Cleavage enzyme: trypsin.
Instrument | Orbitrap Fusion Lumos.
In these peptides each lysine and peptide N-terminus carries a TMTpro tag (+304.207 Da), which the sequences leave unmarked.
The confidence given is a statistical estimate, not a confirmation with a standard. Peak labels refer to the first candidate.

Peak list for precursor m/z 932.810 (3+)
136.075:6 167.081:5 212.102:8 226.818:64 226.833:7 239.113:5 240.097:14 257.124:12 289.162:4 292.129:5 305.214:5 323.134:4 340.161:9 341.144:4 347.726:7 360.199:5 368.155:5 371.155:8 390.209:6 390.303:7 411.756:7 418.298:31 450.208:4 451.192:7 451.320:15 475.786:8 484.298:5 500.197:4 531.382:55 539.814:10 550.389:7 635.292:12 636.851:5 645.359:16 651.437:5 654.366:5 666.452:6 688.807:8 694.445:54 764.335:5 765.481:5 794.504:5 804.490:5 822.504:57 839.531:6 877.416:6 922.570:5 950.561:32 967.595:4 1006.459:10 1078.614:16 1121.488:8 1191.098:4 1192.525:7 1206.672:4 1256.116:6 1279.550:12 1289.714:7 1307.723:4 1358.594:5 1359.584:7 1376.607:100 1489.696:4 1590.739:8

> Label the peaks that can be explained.
y2 +NR 289.162, y3 +T 390.209, y5 +NM 635.292, y6 +E 764.335, y7 +L 877.416, y8 +E 1006.459, y9 +D 1121.488, y10 +A 1192.525, y11 +S 1279.550, y12 +P 1376.607, y12^2 688.807, y13 +L 1489.696, y14 +T 1590.739, b1 +I 418.298, b2 +L 531.382, b3 +Y 694.445, b4 +Q 822.504, b5 +Q 950.561, b6 +Q 1078.614, b7 +Q 1206.672, b8 +T 1307.723, y12-H2O 1358.594, y12-NH3 1359.584, b4-H2O 804.490, b8-H2O 1289.714, a1 390.303, a3 666.452, a4 794.504, a5 922.570, QQ internal 257.124, YQ internal 292.129, PSAD internal 371.155, PSADE internal 500.197, Imm-Y 136.075, cleaved tag 305.214

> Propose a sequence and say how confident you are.
1. ILYQQQQTLPSADELENMTNR, 99%

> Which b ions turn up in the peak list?
b1, b2, b3, b4, b5, b6, b7 and b8.

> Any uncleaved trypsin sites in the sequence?
Zero.